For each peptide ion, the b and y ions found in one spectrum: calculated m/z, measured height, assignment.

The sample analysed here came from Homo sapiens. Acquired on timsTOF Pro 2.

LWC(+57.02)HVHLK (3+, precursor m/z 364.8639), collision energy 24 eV
260.20 84 y2
300.17 91 b2
397.21 100 y6^2+
397.26 55 y3
496.32 21 y4
793.41 80 y6

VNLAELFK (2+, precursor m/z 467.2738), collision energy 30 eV
214.12 7 b2
294.18 45 y2
327.20 6 b3
398.24 5 b4
407.27 10 y3
527.28 7 b5
536.31 83 y4
607.34 100 y5
640.37 5 b6
720.43 40 y6
834.47 26 y7

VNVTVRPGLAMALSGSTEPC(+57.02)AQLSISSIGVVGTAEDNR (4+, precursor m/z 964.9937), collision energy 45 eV
289.16 44 y2
504.30 28 b10^2+
513.30 25 b5
533.23 15 y4
565.79 32 y11^2+
569.82 39 b11^2+
604.27 72 y5
605.34 40 b12^2+
661.88 30 b13^2+
669.40 12 b6
705.32 23 y6
705.40 28 b14^2+
709.37 26 y14^2+
733.91 20 b15^2+
762.34 100 y7
777.43 21 b16^2+
809.43 16 y16^2+
861.41 20 y8
892.47 35 b18^2+
936.56 24 b9
960.47 19 y9
1007.60 20 b10
1017.50 36 y10
1037.52 26 y20^2+
1056.53 17 b21^2+
1102.04 18 y21^2+
1120.56 20 b22^2+
1130.58 23 y11
1138.64 14 b11
1209.68 19 b12
1217.61 15 y12
1220.62 13 b24^2+
1304.64 16 y13
1322.76 16 b13
1409.79 3 b14
1617.84 18 y16

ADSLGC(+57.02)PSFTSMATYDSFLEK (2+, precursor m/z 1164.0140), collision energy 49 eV
604.24 100 b6
901.43 63 y7
1002.48 37 y8
1291.59 41 y11
1426.60 70 b14

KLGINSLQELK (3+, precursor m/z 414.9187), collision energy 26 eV
412.29 42 b4
517.30 100 y4
613.37 36 b6
717.41 57 y6
726.45 47 b7
831.46 57 y7

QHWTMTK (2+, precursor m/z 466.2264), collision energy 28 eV
248.16 86 y2
379.20 6 y3
480.25 40 y4
666.33 100 y5
684.29 6 b5
785.34 44 b6
803.39 48 y6

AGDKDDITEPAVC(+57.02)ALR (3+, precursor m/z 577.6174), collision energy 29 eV
359.24 66 y3
372.19 52 b4
393.72 100 y7^2+
473.21 68 b9^2+
487.21 25 b5
519.27 44 y4
521.74 59 b10^2+
602.24 52 b6
618.34 87 y5
689.38 55 y6
715.33 41 b7
786.43 60 y7
801.89 64 y14^2+
816.37 56 b8
915.47 68 y8
945.42 50 b9

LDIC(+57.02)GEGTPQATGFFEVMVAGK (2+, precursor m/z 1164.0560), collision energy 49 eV
275.17 90 y3
374.24 36 y4
502.23 75 b4
505.28 100 y5
604.35 93 y6
688.30 32 b6
733.39 50 y7
745.32 37 b7
846.37 22 b8
880.46 38 y8
943.42 45 b9
1084.55 88 y10
1142.51 24 b11
1185.60 40 y11
1256.63 34 y12
1481.75 45 y14

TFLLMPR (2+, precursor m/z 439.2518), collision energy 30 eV
272.17 100 y2
403.21 71 y3
516.30 100 y4
629.38 51 y5
776.45 92 y6

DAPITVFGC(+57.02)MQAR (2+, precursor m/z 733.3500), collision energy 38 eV
397.21 44 b4
597.32 37 b6
665.29 45 y5
722.31 45 y6
744.39 34 b7
869.38 100 y7
968.44 39 y8
1069.49 34 y9
1279.63 27 y11

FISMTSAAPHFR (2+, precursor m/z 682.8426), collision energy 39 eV
348.19 51 b3
556.30 51 y4
627.34 52 y5
698.37 52 y6
785.41 49 y7
886.45 65 y8
1017.49 42 y9
1043.50 15 b10
1104.53 100 y10

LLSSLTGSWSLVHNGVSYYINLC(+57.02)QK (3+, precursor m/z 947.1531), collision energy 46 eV
401.24 41 b4
435.20 100 y3
514.32 24 b5
548.29 25 y4
615.37 19 b6
662.33 97 y5
798.39 36 y13^2+
904.46 43 y15^2+
938.48 31 y7
947.98 17 y16^2+
1032.54 4 b10
1041.02 40 y17^2+
1084.53 51 y18^2+
1101.54 20 y8
1113.04 80 y19^2+
1163.57 29 y20^2+
1188.57 40 y9
1220.11 42 y21^2+
1263.63 47 y22^2+
1287.64 21 y10
1307.14 48 y23^2+
1344.66 18 y11
1595.76 35 y13